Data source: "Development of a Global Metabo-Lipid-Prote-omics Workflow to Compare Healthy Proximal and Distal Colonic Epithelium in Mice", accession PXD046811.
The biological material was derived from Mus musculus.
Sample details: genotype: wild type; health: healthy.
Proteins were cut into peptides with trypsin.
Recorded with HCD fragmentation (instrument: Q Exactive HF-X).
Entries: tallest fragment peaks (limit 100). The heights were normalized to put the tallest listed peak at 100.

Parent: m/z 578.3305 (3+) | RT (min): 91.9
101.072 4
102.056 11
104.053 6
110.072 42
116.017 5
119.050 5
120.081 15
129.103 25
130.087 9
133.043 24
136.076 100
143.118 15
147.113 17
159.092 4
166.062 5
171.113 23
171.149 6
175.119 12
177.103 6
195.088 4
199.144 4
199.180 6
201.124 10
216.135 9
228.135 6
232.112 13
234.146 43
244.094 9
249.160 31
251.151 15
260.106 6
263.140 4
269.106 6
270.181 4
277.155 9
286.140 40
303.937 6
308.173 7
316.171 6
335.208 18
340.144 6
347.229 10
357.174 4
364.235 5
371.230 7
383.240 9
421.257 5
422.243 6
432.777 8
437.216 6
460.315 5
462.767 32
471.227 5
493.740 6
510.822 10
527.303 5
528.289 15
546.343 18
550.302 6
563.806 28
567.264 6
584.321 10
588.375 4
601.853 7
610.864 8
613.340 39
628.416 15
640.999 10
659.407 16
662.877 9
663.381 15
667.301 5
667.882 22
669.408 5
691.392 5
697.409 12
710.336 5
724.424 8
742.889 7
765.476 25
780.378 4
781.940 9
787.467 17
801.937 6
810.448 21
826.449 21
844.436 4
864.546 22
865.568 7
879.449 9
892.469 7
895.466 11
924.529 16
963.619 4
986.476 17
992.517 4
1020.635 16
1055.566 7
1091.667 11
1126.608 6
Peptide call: LGDLNEAGVVHNLLIR (99%)
Mods: none
Mass error: +3.7 ppm
Share of listed intensity explained: 30%
Bond coverage: 12 of 15
From protein: Unconventional myosin-VIIb (Myo7b, Q99MZ6)
Location: 73-88
Taxon: Mus musculus
Order taken from the database: N12-I15
Fragment matches:
- H immonium, 110.072
- b3, 286.140
- y6, 765.476
- b2, 171.113
- y7, 864.546
- y12++, 667.882
- y15++, 810.448
- y10++, 546.343
- y9, 1020.635
- y5, 628.416
- a2, 143.118
- y1, 175.119
- E immonium, 102.056
- y10, 1091.667
- y9++, 510.822
- y6++, 383.240
- y14++, 781.940
- y13++, 724.424
- y7++, 432.777
- y11++, 610.864
- y11-H2O++, 601.853
- internal-AGV, 228.135
- y15-NH3++, 801.937
- y8, 963.619